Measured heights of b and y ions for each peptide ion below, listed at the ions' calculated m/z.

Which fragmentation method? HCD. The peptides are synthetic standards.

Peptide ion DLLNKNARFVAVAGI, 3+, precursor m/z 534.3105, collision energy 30
132.102 1.00 = y1 / 189.123 0.80 = y2 / 229.118 0.40 = b2 / 260.160 0.13 = y3 /
342.202 0.16 = b3 / 456.245 0.05 = b4 / 463.264 0.06 = b8^2 / 536.799 0.10 = b9^2 /
573.343 0.06 = y11^2 / 586.333 0.11 = b10^2 / 621.851 0.95 = b11^2 / 671.385 0.75 = b12^2 /
706.904 0.22 = b13^2 / 1072.590 0.05 = b9 / 1242.695 0.07 = b11

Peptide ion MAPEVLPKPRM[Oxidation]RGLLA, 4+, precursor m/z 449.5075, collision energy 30
203.085 0.14 = b2 / 385.566 0.03 = y10^3 / 456.283 0.02 = y12^3 / 465.271 0.06 = y8^2 /
528.249 0.02 = b5 / 531.648 1.00 = y14^3 / 555.327 0.08 = y15^3 / 569.325 0.04 = b15^3 /
577.845 0.61 = y10^2 / 634.387 0.23 = y11^2 / 683.921 0.49 = y12^2 / 748.443 0.42 = y13^2 /
796.969 0.03 = y14^2

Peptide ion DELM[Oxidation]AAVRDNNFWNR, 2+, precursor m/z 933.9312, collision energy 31
175.119 0.03 = y1 / 245.077 0.02 = b2 / 358.161 0.02 = b3 / 475.241 0.01 = y3 /
505.196 0.01 = b4 / 622.310 0.01 = y4 / 646.318 0.01 = y10^2 / 681.837 0.02 = y11^2 /
811.896 0.01 = y13^2 / 850.395 0.05 = y6 / 876.418 0.04 = y14^2 / 902.440 1.00 = b8 /
965.422 0.02 = y7 / 1017.467 0.01 = b9

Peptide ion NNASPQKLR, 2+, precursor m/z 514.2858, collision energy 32
175.119 1.00 = y1 / 229.093 0.43 = b2 / 288.203 0.11 = y2 / 300.130 0.27 = b3 /
321.208 0.08 = y5^2 / 364.724 0.13 = y6^2 / 400.243 0.11 = y7^2 / 457.264 0.13 = y8^2 /
641.409 0.74 = y5 / 728.441 0.61 = y6 / 799.478 0.34 = y7

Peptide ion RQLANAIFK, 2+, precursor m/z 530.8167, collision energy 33
147.113 0.38 = y1 / 235.148 0.02 = b4^2 / 292.169 0.09 = b5^2 / 294.181 0.67 = y2 /
327.688 0.21 = b6^2 / 398.251 0.04 = b3 / 407.265 0.04 = y3 / 469.288 0.06 = b4 /
478.302 0.02 = y4 / 583.331 0.33 = b5 / 592.345 0.01 = y5 / 654.368 0.99 = b6 /
663.382 0.01 = y6 / 767.452 1.00 = b7 / 776.466 0.02 = y7 / 904.525 0.02 = y8 /
914.521 0.29 = b8

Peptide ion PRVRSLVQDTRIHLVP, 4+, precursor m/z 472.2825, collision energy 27
116.071 0.32 = y1 / 215.139 0.02 = y2 / 270.177 0.01 = b7^3 / 355.227 0.01 = b6^2 /
418.261 0.01 = y7^2 / 436.921 0.01 = b11^3 / 474.616 0.01 = b12^3 / 520.302 0.41 = b13^3 /
526.304 0.17 = b9^2 / 557.997 0.64 = b14^3 / 591.020 1.00 = b15^3 / 597.023 0.01 = y15^3 /
779.950 0.01 = b13^2 / 836.492 0.01 = b14^2

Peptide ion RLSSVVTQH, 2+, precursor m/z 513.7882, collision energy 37
156.077 1.00 = y1 / 284.135 0.02 = y2 / 372.224 0.02 = b7^2 / 385.183 0.03 = y3 /
444.257 0.03 = b4 / 543.325 0.13 = b5 / 642.393 0.13 = b6 / 743.441 0.12 = b7 /
870.468 0.02 = y8 / 871.500 0.16 = b8

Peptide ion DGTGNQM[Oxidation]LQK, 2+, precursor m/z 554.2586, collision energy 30
147.113 1.00 = y1 / 173.056 0.11 = b2 / 274.103 0.17 = b3 / 275.171 0.17 = y2 /
388.255 0.10 = y3 / 468.234 0.11 = y8^2 / 496.745 0.24 = y9^2 / 535.291 0.23 = y4 /
663.349 0.21 = y5 / 777.392 0.22 = y6 / 834.414 0.58 = y7

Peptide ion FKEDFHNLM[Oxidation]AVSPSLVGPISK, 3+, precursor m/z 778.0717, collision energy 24
147.113 0.10 = y1 / 234.145 0.09 = y2 / 276.171 0.14 = b2 / 444.282 0.08 = y4 /
449.274 0.40 = y9^2 / 492.790 0.21 = y10^2 / 501.303 0.31 = y5 / 589.769 0.36 = b9^2 /
600.372 0.22 = y6 / 625.287 0.63 = b10^2 / 674.821 0.91 = b11^2 / 718.337 0.72 = b12^2 /
800.488 0.16 = y8 / 804.367 0.14 = b6 / 866.922 0.11 = b15^2 / 897.540 0.99 = y9 /
916.456 0.08 = b16^2 / 984.572 1.00 = y10 / 1029.022 0.39 = y19^2 / 1031.495 0.11 = b8 /
1083.641 0.18 = y11 / 1154.678 0.17 = y12 / 1348.635 0.12 = b11